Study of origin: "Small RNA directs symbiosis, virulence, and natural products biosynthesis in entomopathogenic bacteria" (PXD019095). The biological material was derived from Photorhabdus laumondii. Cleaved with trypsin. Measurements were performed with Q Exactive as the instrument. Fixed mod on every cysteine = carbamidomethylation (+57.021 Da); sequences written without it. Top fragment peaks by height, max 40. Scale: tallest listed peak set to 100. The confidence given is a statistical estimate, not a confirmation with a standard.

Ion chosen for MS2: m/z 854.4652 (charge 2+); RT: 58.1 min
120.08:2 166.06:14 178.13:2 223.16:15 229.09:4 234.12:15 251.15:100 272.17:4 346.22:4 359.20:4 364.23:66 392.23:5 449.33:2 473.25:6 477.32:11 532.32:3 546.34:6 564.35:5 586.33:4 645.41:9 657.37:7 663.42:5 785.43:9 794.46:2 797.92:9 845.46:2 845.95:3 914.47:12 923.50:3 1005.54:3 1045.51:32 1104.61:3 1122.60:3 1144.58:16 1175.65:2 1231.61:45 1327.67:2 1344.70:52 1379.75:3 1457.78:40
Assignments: 272.17 y2 | 359.20 y3 | 473.25 y4 | 586.33 y5 | 657.37 y6 | 785.43 y7 | 914.47 y8 | 1045.51 y9 | 1144.58 y10 | 1231.61 y11 | 1344.70 y12 | 1457.78 y13 | 797.92 y14(2+) | 251.15 b2 | 364.23 b3 | 477.32 b4 | 564.35 b5 | 663.42 b6 | 794.46 b7 | 923.50 b8 | 1122.60 b10 | 1327.67 y12-17 | 346.22 b3-18 | 546.34 b5-18 | 645.41 b6-18 | 223.16 a2 | 449.33 a4 | 845.46 precursor-18(2+) | 845.95 precursor-17(2+)
Ranked matches:
1. LHILSVMEQAINSPR, 0.99
Chemical formula: C74H126N22O22S
Mass error: +1.2 ppm
Matched intensity: 89%
Backbone bonds with an ion: 13 of 14
Protein match: Polyribonucleotide nucleotidyltransferase (pnp, Q7MYZ0)
Organism: Photorhabdus laumondii
Precursor neutral mass: 1706.916 Da
Order not shown by the fragments: P14-R15